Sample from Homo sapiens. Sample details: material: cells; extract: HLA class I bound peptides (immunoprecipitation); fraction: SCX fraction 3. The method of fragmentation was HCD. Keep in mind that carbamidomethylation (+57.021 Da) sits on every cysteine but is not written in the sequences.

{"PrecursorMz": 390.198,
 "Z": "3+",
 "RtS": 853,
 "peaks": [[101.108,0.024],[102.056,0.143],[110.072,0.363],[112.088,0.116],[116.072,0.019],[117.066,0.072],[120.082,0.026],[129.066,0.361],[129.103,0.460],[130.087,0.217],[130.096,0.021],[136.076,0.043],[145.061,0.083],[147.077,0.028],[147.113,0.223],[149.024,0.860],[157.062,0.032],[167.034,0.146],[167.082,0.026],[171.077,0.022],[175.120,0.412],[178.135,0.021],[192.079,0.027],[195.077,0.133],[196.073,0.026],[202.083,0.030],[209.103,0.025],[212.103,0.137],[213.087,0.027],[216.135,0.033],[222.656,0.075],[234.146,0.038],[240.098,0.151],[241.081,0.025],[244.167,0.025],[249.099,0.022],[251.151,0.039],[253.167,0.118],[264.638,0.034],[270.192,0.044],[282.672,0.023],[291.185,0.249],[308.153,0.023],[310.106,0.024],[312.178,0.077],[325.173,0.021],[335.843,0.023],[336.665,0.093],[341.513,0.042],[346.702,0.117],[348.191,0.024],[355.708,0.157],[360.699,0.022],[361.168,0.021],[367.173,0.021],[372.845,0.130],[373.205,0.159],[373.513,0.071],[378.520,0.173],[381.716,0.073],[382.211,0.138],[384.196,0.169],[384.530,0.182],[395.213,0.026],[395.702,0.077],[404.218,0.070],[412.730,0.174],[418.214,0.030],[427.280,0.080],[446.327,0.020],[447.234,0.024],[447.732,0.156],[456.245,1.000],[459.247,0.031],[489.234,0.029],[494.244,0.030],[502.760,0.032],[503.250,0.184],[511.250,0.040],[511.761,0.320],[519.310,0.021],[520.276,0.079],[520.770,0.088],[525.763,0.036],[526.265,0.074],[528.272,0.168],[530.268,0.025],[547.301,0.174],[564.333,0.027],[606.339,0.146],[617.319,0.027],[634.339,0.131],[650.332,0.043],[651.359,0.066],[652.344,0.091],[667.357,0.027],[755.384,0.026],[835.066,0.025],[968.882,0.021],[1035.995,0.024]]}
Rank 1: Q(+0.98)QSNEHLRR [60%] / QQ(+0.98)SNEHLRR [40%]
The fragments leave the site open.
Protein: Alpha-actinin-4 (ACTN4, O43707)
Location: 644-652
Fragment assignments (first sequence):
  102.056 a(1)
  110.072 Imm-H
  112.088 Imm-R-NH3
  175.120 y(1)
  222.656 y(3) 2+
  240.098 b(2)-H2O
  241.081 b(2)-NH3
  282.672 y(4)-NH3 2+
  291.185 y(4) 2+
  346.702 y(5)-H2O 2+
  355.708 y(5) 2+
  384.196 parent-H2O 3+
  384.530 parent-H2O 3+ M+1
  404.218 y(6)-NH3 2+
  412.730 y(6) 2+
  427.280 y(3)-NH3
  447.732 y(7)-NH3 2+
  456.245 y(7) 2+
  511.761 y(8)-NH3 2+
  520.276 y(8) 2+
  564.333 y(4)-NH3